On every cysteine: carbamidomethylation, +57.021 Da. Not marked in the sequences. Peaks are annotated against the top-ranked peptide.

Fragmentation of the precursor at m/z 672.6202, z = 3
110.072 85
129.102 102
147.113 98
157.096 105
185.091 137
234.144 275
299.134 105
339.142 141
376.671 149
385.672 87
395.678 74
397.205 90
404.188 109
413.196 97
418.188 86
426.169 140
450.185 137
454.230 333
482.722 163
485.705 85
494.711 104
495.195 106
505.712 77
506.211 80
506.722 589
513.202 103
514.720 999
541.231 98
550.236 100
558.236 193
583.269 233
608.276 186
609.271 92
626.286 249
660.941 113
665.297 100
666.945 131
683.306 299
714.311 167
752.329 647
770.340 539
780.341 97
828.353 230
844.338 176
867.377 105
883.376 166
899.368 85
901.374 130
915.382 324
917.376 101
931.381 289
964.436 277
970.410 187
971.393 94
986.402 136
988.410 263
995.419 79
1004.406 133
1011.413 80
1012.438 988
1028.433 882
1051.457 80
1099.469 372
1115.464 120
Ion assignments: imm. H (110.072), y1-H2O (129.102), y1 (147.113), SP-CO internal (157.096), SP internal (185.091), y2 (234.144), PSN internal (299.134), b3 (339.142), b8-H2O++ (376.671), b8++ (385.672), y3 (397.205), b4 (426.169), b9-H2O++ (450.185), y4 (454.230), b5-H2O (495.195), y9++ (506.722), b5 (513.202), y10-H2O++ (541.231), y10++ (550.236), y5 (583.269), b6-H2O (608.276), b6 (626.286), b7-H2O (665.297), p-NH3+++ (666.945), b7 (683.306), y6 (714.311), y14++ (752.329), b8 (770.340), y7 (828.353), b9-H2O (899.368), y8 (915.382), b9 (917.376), b10-H2O (986.402), y9-NH3 (995.419), b10 (1004.406), y9 (1012.438), y10 (1099.469)
Peptide: SNHSSLGSM[Oxidation]SPSNMEGYSK
Match probability: 80%
Close rivals: SNHSSLGSMSPSNM[Oxidation]EGYSK - 20%
The site of the modification is ambiguous.
Protein match: Coxsackievirus and adenovirus receptor (CXADR, P78310) | Position in protein: 297-315 | Observed mass: 2014.839 Da

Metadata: Organism of origin: Homo sapiens. The peptide ions were fragmented by HCD.